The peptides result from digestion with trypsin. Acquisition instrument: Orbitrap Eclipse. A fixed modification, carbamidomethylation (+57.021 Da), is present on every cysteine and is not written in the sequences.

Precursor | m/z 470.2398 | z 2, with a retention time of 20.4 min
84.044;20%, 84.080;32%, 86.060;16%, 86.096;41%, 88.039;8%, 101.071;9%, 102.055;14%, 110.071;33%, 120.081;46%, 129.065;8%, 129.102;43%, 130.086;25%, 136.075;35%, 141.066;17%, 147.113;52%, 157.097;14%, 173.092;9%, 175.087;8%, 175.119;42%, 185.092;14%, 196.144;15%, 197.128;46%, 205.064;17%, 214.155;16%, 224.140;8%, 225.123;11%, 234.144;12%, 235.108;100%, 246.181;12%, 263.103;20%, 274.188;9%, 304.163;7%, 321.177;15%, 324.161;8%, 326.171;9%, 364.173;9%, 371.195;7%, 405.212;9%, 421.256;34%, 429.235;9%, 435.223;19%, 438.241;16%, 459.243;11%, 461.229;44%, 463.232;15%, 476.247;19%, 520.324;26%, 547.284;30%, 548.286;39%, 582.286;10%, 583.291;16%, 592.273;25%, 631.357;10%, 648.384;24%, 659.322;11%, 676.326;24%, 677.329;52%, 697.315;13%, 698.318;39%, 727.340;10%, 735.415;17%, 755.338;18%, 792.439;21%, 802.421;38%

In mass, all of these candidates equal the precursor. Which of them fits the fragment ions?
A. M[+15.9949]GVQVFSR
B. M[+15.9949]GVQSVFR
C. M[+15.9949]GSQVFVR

The answer is C, M[+15.9949]GSQVFVR.

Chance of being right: 99%
What each peak is: [(84.044, "imm. Q-NH3"), (101.071, "imm. Q"), (120.081, "imm. F"), (141.066, "b2-CH4SO"), (175.119, "y1"), (205.064, "b2"), (274.188, "y2"), (421.256, "y3"), (438.241, "precursor-CH4SO++"), (461.229, "precursor-H2O++"), (520.324, "y4"), (631.357, "y5-NH3"), (648.384, "y5"), (735.415, "y6"), (792.439, "y7")]
Likely also present: DFEAATER, charge 2, m/z 469.71; its peaks: b2 263.103, y2 304.163, y3 405.212, y4 476.247, y5 547.284, y6 676.326